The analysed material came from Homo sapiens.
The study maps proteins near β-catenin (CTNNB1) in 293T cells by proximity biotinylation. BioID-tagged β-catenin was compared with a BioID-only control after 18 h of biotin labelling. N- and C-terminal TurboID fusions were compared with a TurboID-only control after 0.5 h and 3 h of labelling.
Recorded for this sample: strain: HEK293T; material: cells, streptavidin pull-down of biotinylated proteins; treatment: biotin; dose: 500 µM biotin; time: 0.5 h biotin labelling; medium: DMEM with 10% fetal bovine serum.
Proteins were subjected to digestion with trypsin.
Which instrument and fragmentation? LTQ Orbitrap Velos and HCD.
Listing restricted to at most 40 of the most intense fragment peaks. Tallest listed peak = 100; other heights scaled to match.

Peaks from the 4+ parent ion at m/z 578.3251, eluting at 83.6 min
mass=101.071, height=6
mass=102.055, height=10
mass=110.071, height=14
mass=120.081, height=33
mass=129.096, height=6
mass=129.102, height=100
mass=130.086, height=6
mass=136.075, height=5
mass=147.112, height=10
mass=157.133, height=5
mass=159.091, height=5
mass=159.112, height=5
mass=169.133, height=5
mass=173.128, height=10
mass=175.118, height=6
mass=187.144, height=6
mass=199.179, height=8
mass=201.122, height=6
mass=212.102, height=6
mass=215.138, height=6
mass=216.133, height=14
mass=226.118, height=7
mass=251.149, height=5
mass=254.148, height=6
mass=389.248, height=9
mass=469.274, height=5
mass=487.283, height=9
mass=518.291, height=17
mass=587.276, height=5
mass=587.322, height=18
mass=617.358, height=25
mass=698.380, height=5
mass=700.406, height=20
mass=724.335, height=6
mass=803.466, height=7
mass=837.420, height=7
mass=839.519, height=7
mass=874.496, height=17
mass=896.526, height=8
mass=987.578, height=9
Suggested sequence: SKASLPNFLDHIIASVVENKK
Est. probability: 0.99
Modified residues: none; Molecular formula: C104H172N28O31; Theoretical neutral mass: 2309.2743 Da; Precursor error: -1.3 ppm; Explained intensity: 65%; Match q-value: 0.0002; Protein's organism: Homo sapiens; Order not shown by the fragments: S1-K2, A3-L5, P6-N7, F8-I12, S15-V16, N19-K20
Peak assignments: 147.112 is y_1, 389.248 is y_3, 518.291 is y_4, 617.358 is y_5, 803.466 is y_7, 874.496 is y_8, 987.578 is y_9, 216.133 is b_2, 487.283 is b_5, 698.380 is b_7, 129.102 is y_1-18, 130.086 is y_1-17, 469.274 is b_5-18, 587.276 is PNFLD internal, 724.335 is PNFLDH internal, 102.055 is E immonium, 110.071 is H immonium, 120.081 is F immonium